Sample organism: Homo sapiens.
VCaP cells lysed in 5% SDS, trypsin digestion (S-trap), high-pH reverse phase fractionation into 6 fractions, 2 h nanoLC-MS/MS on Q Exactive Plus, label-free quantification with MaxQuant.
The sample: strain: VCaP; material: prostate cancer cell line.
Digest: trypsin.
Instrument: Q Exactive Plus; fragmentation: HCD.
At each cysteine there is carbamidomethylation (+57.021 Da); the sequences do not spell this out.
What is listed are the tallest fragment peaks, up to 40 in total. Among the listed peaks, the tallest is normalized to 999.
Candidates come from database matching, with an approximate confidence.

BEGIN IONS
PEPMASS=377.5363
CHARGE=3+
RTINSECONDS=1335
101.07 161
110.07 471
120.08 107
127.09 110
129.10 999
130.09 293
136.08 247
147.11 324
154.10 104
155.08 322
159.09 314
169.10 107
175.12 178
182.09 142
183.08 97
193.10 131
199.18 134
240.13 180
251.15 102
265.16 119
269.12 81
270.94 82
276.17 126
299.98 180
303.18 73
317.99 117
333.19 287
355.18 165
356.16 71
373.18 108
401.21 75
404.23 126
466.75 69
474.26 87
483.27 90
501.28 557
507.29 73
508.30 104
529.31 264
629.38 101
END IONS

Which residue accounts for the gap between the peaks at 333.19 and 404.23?
The step is 71.04; alanine (A) has residue mass 71.04 and matches it.

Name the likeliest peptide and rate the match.
QASSQKPAWK [confident, 99%]

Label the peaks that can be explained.
  101.07 a_1
  129.10 y_1-H2O
  130.09 y_1-NH3
  147.11 y_1
  159.09 imm. W
  182.09 b_2-H2O
  183.08 b_2-NH3
  251.15 y_4 2+
  269.12 b_3-H2O
  333.19 y_2
  355.18 int PAW
  356.16 b_4-H2O
  404.23 y_3
  483.27 y_4-H2O
  501.28 y_4
  629.38 y_5

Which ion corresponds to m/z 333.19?
m/z 333.19 represents y_2, namely the last 2 residues (WK), charge 1+.

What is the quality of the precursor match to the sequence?
Calc. m/z 377.5366, error -0.8 ppm.

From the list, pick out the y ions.
y1, y2, y3, y4 and y5.

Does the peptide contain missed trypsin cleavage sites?
Zero.